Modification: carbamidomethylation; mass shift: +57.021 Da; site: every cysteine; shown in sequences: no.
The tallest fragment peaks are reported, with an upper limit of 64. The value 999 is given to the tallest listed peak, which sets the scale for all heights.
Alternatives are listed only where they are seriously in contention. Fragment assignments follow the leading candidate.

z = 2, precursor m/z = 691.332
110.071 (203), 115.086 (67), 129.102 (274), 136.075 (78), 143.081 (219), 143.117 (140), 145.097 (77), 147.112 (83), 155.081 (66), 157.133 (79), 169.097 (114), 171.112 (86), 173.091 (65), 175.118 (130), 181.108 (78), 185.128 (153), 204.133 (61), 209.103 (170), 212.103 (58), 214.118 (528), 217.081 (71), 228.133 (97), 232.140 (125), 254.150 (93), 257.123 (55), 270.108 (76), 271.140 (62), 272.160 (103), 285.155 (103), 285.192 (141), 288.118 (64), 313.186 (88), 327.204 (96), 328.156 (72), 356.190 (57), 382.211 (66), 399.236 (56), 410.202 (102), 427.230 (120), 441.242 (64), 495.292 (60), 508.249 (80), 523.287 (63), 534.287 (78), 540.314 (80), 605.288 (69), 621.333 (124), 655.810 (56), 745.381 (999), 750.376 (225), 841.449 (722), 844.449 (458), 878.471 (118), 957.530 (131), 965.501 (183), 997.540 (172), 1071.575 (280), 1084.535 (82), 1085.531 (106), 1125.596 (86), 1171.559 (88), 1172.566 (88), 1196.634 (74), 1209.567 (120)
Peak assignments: 175.118 is y1 +R; 232.140 is y2 +G; 508.249 is y4 +FE; 621.333 is y5 +L; 750.376 is y6 +E; 878.471 is y7 +K; 965.501 is y8 +S; 1209.567 is y10 +DE; 605.288 is y10²⁺; 655.810 is y11²⁺ +T; 173.091 is b2 +AT; 288.118 is b3 +D; 155.081 is b2-H2O; 270.108 is b3-H2O; 145.097 is a2
Interpretation: ATDESKELFEGR [secure]
Mods: none
Elemental formula: C58H92N16O23
Calculated mass: 1380.6521 Da
Matched intensity: 18%
Bonds covered: 10 of 11
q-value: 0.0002
Precursor neutral mass: 1380.649 Da
Likely also present: IAAGAGVPVQEVNR/2 at m/z 690.88, with 185.128 is b2; 313.186 is b4; 441.242 is b6; 540.314 is b7; 841.449 is y7; 997.540 is y9; 1125.596 is y11; 1196.634 is y12

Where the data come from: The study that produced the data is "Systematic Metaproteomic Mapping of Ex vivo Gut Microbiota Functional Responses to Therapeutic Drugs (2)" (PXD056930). Conditions of this sample: organism: human gut metagenome; material: feces (ex vivo cultured gut microbiota). The enzyme used for digestion was trypsin. MS/MS on Orbitrap Exploris 480, fragmentation by HCD.